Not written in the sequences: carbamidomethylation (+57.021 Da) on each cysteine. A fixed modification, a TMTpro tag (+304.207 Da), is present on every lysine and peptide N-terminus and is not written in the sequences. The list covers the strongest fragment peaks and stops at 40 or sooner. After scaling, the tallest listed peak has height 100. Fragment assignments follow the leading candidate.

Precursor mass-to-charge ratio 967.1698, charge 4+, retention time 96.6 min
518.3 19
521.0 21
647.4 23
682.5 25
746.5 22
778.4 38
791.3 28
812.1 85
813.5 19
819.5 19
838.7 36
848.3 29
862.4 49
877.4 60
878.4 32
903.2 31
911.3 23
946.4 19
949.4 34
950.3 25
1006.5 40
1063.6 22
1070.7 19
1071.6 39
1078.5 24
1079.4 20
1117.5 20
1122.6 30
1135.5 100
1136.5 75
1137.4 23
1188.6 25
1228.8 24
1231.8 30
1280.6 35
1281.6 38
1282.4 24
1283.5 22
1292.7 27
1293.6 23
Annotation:
- 518.3: y4 or b2
- 647.4: b3
- 682.5: b10(2+)
- 746.5: b11(2+)
- 778.4: b4
- 791.3: y6
- 848.3: y7
- 877.4: b5
- 878.4: b5 isotope
- 946.4: y8-NH3
- 1006.5: b6
- 1063.6: b7
- 1078.5: y9
- 1079.4: y9 isotope
- 1117.5: y10-H2O
- 1122.6: y19(2+)
- 1135.5: y10 or b17(2+)
- 1228.8: b18(2+)
- 1280.6: y22(2+)
- 1292.7: b20(2+)
Peptide call: NVEMVEGDQGQMCINMEWGAFGDN[+0.9840]GCLDDIR [fairly confident]
PTMs: deamidation on N24; Precursor error: +0.5 ppm; Source protein: Hexokinase-1 (HK1, P19367); Taxon: Homo sapiens; Neutral mass: 3864.650 Da

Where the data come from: The biological source of the sample is Homo sapiens. The sample: material: retina (macular punch inferior to fovea); mixed in multiplex: post-mortem interval 12 h and 18 h, 7 donors; fraction: high pH fraction 21% acetonitrile. The proteins were cleaved with trypsin. Precursors were fragmented using CID; instrument: Orbitrap Eclipse. Fragments were measured at unit resolution, so match them within 0.5 m/z.